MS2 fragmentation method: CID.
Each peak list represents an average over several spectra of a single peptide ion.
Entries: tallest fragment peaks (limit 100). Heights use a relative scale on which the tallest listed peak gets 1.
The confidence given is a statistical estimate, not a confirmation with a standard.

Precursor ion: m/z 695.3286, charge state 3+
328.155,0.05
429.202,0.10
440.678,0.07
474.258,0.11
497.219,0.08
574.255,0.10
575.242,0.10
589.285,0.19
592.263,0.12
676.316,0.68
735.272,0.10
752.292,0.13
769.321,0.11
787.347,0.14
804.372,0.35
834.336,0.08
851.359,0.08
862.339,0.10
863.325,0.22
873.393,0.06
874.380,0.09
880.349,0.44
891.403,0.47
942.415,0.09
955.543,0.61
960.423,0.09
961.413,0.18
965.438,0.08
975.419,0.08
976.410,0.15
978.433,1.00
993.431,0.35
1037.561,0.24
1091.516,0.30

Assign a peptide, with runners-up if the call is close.
#1 AAANTYC(cam)QLLSSQSDNNVK - 0.99

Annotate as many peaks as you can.
y9 = 978.433; y6 = 676.316; y8 = 891.403; b8 = 880.349; y7 = 804.372; b9 = 993.431; y10 = 1091.516; b8-17 = 863.325; y5 = 589.285; y9-17 = 961.413; b9-17 = 976.410; y7-17 = 787.347; b7 = 752.292; b6 = 592.263; y4 = 474.258; b6-17 = 575.242; b6-18 = 574.255; b8-18 = 862.339; b5 = 429.202; b7-17 = 735.272; y8-17 = 874.380; y9-18 = 960.423; a9 = 965.438; b9-18 = 975.419; y8-18 = 873.393; b4 = 328.155

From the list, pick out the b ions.
b4, b5, b6, b7, b8 and b9.

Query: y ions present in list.
y4, y5, y6, y7, y8, y9 and y10.